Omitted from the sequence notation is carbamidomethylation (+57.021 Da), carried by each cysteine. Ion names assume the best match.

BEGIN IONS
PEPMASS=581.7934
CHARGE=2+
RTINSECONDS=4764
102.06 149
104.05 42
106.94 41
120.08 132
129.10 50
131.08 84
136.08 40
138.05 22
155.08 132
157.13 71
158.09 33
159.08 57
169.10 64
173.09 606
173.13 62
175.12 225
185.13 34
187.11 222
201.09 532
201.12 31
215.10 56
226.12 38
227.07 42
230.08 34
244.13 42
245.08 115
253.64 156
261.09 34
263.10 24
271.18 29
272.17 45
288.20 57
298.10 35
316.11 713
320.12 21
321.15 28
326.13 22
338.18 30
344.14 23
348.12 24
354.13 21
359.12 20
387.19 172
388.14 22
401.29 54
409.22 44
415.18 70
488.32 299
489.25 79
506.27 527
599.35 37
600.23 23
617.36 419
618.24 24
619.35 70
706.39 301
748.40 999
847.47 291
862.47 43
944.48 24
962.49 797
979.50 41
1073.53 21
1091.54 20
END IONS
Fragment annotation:
- 175.12: y(1) +R
- 288.20: y(2) +L
- 401.29: y(3) +L
- 488.32: y(4) +S
- 617.36: y(5) +E
- 748.40: y(6) +M
- 847.47: y(7) +V
- 962.49: y(8) +D
- 1091.54: y(9) +E
- 201.09: b(2) +AE
- 316.11: b(3) +D
- 415.18: b(4) +V
- 158.09: y(1)-NH3
- 271.18: y(2)-NH3
- 599.35: y(5)-H2O
- 944.48: y(8)-H2O
- 1073.53: y(9)-H2O
- 298.10: b(3)-H2O
- 173.09: a(2)
- 387.19: a(4)
- 173.13: internal SL-CO
- 187.11: internal DV-CO
- 201.12: internal SL
- 215.10: internal DV
- 227.07: internal ED-H2O
- 245.08: internal ED
- 261.09: internal ME
- 326.13: internal EDV-H2O
- 344.14: internal EDV
- 348.12: internal MES
- 102.06: imm. E
- 104.05: imm. M
Candidate: AEDVMESLLR (0.99)
Formula: C48H83N13O18S
Mass error: +2.0 ppm
Matched intensity: 73%
Backbone bonds with an ion: 9 of 9
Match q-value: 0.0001
Measured neutral mass: 1161.572 Da
Looks chimeric with: SANDETFDGVSLPAYR, 3+, precursor 581.27. Ions: b(2) 159.08, y(2) 338.18, b(4) 388.14, y(3) 409.22, y(4) 506.27, b(6) 618.24, y(5) 619.35, y(6) 706.39, y(8) 862.47

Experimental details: Species sampled: Marchantia polymorpha. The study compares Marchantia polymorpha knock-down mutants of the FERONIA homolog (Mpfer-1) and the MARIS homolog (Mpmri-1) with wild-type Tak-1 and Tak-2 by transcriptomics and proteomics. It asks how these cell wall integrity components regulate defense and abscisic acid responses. Cleaved with trypsin. Instrument used: Q Exactive Plus. Fragmentation used: HCD.